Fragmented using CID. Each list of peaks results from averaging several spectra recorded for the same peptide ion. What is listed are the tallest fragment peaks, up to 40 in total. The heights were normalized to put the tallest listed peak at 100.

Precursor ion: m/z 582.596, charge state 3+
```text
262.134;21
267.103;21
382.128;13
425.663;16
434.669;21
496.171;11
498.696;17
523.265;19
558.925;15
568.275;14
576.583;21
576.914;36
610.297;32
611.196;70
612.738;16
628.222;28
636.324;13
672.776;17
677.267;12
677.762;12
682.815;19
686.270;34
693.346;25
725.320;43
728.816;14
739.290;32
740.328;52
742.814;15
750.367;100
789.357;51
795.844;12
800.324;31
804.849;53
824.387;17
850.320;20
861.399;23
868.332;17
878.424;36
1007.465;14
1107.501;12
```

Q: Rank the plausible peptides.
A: HEDGGDKEQGGGGFIDK, almost certain

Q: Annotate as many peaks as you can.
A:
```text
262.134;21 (y2)
267.103;21 (b2)
382.128;13 (b3)
425.663;16 (b8-18(2+))
434.669;21 (b8(2+))
496.171;11 (b5)
498.696;17 (b9(2+))
523.265;19 (unknown)
558.925;15 (unknown)
568.275;14 (unknown)
576.583;21 (p-18(3+))
576.914;36 (p-17(3+))
610.297;32 (unknown)
611.196;70 (b6)
612.738;16 (b13(2+))
628.222;28 (unknown)
636.324;13 (y6)
672.776;17 (unknown)
677.267;12 (b14-18(2+))
677.762;12 (b14-17(2+))
682.815;19 (y14(2+))
686.270;34 (b14(2+))
693.346;25 (y7)
725.320;43 (unknown)
728.816;14 (unknown)
739.290;32 (b7)
740.328;52 (y15(2+))
742.814;15 (b15(2+))
750.367;100 (y8)
789.357;51 (unknown)
795.844;12 (y16-18(2+))
800.324;31 (b16(2+))
804.849;53 (y16(2+))
824.387;17 (unknown)
850.320;20 (b8-18)
861.399;23 (y9-17)
868.332;17 (b8)
878.424;36 (y9)
1007.465;14 (y10)
1107.501;12 (unknown)
```

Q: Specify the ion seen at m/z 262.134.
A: The peak at m/z 262.134 comes from y2, that is, the last 2 residues (DK), charge 1+.

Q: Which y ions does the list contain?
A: y2, y6, y7, y8, y9, y10, y14, y15 and y16.

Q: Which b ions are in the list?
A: b2, b3, b5, b6, b7, b8, b9, b13, b14, b15 and b16.

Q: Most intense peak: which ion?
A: Ion y8 is the peak at m/z 750.367: the last 8 residues (GGGGFIDK), charge 1+.